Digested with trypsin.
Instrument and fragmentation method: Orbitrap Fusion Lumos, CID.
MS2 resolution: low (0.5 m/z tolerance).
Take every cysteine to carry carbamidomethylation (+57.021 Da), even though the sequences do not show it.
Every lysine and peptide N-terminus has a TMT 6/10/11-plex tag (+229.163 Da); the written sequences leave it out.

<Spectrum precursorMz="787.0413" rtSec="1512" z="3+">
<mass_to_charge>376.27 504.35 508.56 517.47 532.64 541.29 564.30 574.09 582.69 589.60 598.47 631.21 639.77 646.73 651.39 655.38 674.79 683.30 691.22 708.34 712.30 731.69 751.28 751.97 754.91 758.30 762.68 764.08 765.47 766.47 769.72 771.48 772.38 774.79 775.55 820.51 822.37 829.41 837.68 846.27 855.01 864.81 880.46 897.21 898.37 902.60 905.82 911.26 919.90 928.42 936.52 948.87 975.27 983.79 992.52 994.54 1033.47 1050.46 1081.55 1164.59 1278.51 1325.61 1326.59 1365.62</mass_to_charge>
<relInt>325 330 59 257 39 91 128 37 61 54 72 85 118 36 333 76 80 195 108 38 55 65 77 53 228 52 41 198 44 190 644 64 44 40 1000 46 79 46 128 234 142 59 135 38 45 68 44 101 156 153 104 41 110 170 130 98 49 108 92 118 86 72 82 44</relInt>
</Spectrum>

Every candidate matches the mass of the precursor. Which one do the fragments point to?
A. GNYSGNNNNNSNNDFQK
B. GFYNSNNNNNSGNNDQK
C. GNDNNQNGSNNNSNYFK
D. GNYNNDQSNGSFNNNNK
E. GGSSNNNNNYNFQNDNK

GNYSGNNNNNSNNDFQK, listed as A. b and y ions matched to peaks: 22 for A, 2 for B, 1 for C, 3 for D and 4 for E.

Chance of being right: 99%
Assigned peaks: 376.27 = y1; 504.35 = y2; 541.29 = y7(2+); 564.30 = b3; 582.69 = b9(2+); 598.47 = y8(2+); 639.77 = b10(2+); 651.39 = y3; 655.38 = y9(2+); 674.79 = b11-H2O(2+) or b11-NH3(2+); 683.30 = b11(2+); 708.34 = b5; 712.30 = y10(2+); 766.47 = y4; 769.72 = y11(2+); 822.37 = b6; 855.01 = y13(2+) or b14(2+); 880.46 = y5; 898.37 = y14(2+); 928.42 = b15(2+); 936.52 = b7; 992.52 = b16(2+); 994.54 = y6; 1033.47 = b8-NH3; 1050.46 = b8; 1081.55 = y7; 1164.59 = b9; 1278.51 = b10; 1365.62 = b11